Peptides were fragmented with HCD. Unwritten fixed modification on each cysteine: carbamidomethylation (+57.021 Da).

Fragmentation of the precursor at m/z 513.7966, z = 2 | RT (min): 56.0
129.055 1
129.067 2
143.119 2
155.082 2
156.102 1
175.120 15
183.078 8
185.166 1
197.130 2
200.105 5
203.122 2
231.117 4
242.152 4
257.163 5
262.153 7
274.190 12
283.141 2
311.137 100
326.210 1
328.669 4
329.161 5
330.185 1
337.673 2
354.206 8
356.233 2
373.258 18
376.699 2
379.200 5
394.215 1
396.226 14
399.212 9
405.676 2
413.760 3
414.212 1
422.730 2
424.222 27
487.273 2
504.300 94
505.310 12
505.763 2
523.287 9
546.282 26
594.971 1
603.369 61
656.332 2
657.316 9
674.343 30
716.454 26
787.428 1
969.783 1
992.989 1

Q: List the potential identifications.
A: (pyro)-QAQLVMVVR (prob. 99%)

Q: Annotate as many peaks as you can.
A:
mz,ion
155.082,a2
175.120,y1
183.078,b2
200.105,AQ internal
203.122,VM-CO internal
231.117,VM internal
242.152,QL internal
257.163,y2-NH3
274.190,y2
283.141,a3
311.137,b3
330.185,VMV internal
356.233,y3-NH3
373.258,y3
396.226,a4
424.222,b4
487.273,y4-NH3
504.300,y4
523.287,b5
603.369,y5
716.454,y6

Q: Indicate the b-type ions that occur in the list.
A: b2, b3, b4 and b5.

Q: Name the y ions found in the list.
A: y1, y2, y3, y4, y5 and y6.

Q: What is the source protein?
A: Mitochondrial import inner membrane translocase subunit TIM44 (TIMM44, O43615), residues 394 to 402.

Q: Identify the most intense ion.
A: Peak m/z 311.137 -> b3: the first 3 residues (QAQ), charge 1+.